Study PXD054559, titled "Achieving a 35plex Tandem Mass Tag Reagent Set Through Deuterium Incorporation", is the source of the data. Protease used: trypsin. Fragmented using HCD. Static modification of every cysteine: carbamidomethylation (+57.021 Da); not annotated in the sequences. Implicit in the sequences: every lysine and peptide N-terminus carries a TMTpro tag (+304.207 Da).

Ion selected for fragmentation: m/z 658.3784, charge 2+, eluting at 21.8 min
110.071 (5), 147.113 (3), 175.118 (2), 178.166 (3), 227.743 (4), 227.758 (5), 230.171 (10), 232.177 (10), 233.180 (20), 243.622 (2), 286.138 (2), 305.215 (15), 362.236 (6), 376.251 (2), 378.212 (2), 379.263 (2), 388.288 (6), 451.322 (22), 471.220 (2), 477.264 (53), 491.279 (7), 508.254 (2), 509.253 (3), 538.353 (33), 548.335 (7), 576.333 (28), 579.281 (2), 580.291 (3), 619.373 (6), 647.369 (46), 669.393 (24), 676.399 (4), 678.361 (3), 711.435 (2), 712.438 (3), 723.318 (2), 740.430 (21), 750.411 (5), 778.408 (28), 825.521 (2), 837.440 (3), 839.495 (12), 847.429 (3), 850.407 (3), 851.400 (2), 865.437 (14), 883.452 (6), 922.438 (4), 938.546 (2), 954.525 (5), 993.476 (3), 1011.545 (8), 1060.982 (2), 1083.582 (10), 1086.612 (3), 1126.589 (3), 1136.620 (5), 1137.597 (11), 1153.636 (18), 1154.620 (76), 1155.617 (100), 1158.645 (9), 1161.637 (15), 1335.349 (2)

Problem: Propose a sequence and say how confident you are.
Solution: GDVAMSK
Posterior probability: 99%
Lower-ranked matches: none in contention

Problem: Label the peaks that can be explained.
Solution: 451.322 [y1], 538.353 [y2], 669.393 [y3], 740.430 [y4], 839.495 [y5], 954.525 [y6], 362.236 [b1], 477.264 [b2], 576.333 [b3], 647.369 [b4], 778.408 [b5], 865.437 [b6], 847.429 [b6-H2O], 548.335 [a3], 619.373 [a4], 750.411 [a5], 286.138 [internal-DVA], 305.215 [cleaved tag]

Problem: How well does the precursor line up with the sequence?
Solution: Using the theoretical m/z of 658.3804, one obtains an error of -3.1 ppm.